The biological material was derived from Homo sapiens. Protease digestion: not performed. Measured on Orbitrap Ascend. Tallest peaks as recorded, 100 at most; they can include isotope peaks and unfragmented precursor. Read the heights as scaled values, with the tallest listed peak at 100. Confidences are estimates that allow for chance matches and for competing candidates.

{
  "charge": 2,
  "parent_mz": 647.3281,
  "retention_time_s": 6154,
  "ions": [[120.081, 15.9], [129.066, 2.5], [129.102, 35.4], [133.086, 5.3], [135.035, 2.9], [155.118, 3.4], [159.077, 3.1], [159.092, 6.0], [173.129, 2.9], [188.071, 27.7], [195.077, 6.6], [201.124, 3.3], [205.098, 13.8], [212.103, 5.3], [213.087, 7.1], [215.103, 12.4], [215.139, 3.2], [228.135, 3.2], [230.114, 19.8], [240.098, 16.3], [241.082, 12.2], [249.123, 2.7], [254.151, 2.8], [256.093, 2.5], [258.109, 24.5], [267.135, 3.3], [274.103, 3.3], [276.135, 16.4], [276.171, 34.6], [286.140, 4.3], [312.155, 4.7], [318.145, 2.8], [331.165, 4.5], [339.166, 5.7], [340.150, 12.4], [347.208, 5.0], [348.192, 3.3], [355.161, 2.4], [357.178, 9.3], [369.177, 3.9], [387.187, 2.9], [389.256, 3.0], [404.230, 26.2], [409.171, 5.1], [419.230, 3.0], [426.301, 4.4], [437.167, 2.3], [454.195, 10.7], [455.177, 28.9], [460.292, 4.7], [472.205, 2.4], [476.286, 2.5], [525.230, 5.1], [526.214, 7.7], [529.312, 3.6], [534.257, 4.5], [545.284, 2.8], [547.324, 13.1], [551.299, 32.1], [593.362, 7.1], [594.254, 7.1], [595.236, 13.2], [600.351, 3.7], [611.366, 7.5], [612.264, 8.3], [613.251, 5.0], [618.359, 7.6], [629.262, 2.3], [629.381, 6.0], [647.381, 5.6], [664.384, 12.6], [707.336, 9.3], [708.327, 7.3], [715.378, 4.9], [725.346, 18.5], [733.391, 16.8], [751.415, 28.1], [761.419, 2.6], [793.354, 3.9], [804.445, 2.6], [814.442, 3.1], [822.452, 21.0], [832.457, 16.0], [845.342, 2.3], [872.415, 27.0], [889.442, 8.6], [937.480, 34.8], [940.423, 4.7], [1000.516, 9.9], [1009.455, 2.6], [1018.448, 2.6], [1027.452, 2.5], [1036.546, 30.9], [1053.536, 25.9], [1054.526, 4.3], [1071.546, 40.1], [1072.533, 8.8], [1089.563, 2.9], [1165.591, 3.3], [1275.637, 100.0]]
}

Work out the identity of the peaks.
m/z 205.098: y1 +W
m/z 276.135: y2 +A
m/z 404.230: y3 +K
m/z 551.299: y4 +F
m/z 664.384: y5 +I
m/z 751.415: y6 +S
m/z 822.452: y7 +A
m/z 937.480: y8 +D
m/z 1036.546: y9 +V
m/z 1165.591: y10 +E
m/z 258.109: b2 +QE
m/z 357.178: b3 +V
m/z 472.205: b4 +D
m/z 1089.563: b10
m/z 545.284: b10 2+
m/z 804.445: y7-H2O
m/z 240.098: b2-H2O
m/z 241.082: b2-NH3
m/z 339.166: b3-H2O
m/z 340.150: b3-NH3
m/z 454.195: b4-H2O
m/z 455.177: b4-NH3
m/z 525.230: b5-H2O
m/z 526.214: b5-NH3
m/z 612.264: b6-H2O
m/z 613.251: b6-NH3
m/z 725.346: b7-H2O
m/z 872.415: b8-H2O
m/z 1000.516: b9-H2O
m/z 1071.546: b10-H2O
m/z 1072.533: b10-NH3
m/z 230.114: a2
m/z 159.077: int AS
m/z 173.129: int SI-CO
m/z 201.124: int SI
m/z 215.103: int VD
m/z 256.093: int DAS-H2O
m/z 274.103: int DAS
m/z 276.171: int FK
m/z 286.140: int VDA
m/z 347.208: int FKA
m/z 348.192: int SIF
m/z 387.187: int DASI
m/z 389.256: int IFK
m/z 419.230: int ASIF
m/z 460.292: int IFKA
m/z 476.286: int SIFK
m/z 120.081: immonium F
m/z 159.092: immonium W

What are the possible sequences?
QEVDASIFKAW
Est. probability: 0.99

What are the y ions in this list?
y1, y2, y3, y4, y5, y6, y7, y8, y9 and y10.